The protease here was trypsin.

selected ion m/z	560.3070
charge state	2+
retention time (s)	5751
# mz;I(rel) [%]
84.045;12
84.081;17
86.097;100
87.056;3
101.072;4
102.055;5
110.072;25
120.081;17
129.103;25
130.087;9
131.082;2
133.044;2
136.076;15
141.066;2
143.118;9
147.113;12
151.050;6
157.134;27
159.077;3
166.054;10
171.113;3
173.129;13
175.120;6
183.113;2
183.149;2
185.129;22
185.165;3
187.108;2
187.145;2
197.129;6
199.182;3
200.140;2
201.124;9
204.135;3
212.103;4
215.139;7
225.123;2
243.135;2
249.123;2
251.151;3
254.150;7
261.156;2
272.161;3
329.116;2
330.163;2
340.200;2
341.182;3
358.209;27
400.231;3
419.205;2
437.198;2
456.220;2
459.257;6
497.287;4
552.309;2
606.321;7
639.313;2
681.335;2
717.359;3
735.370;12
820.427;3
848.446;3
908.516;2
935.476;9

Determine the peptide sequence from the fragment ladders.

At charge 2+, a precursor m/z of 560.3070 gives a neutral mass of 1118.599 Da.

y ions: C-terminus first, starting mass water plus a proton (19.018):
y1 147.113: +128.095 = K
y2 261.156: +114.043 = N
y3 358.209: +97.053 = P
y4 459.257: +101.048 = T
y5 606.321: +147.064 = F
y6 735.370: +129.049 = E
y7 848.446: +113.076 = L/I
y8 935.476: +87.030 = S
MH+ exceeds the last y ion by 184.13, corresponding to possibly A + L/I

b series | from N-terminus | start H+ (1.007):
b2 185.129: +184.122 = possibly A + L/I
b3 272.161: +87.032 = S

Partial sequence: (184.122 Da)SLEFTPNK. Any L could be I.

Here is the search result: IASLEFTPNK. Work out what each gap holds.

- IA: calculated 184.121, observed 184.122
Whole peptide: calculated 1118.597 Da, measured 1118.599.

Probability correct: 99%
Annotation:
84.045	imm. E-H2O
84.081	imm. K-NH3
86.097	imm. L/I
87.056	imm. N
102.055	imm. E
120.081	imm. F
129.103	y(1)-H2O
130.087	y(1)-NH3
131.082	int. AS-CO
141.066	int. AS-H2O
147.113	y(1)
157.134	a(2)
159.077	int. AS
173.129	int. SL-CO
183.113	int. SL-H2O
185.129	b(2)
201.124	int. SL
212.103	int. PN
215.139	int. LE-CO
225.123	int. LE-H2O
243.135	int. LE
249.123	int. FT
254.150	b(3)-H2O
261.156	y(2)
272.161	b(3)
340.200	y(3)-H2O
341.182	y(3)-NH3
358.209	y(3)
459.257	y(4)
606.321	y(5)
717.359	y(6)-H2O
735.370	y(6)
848.446	y(7)
935.476	y(8)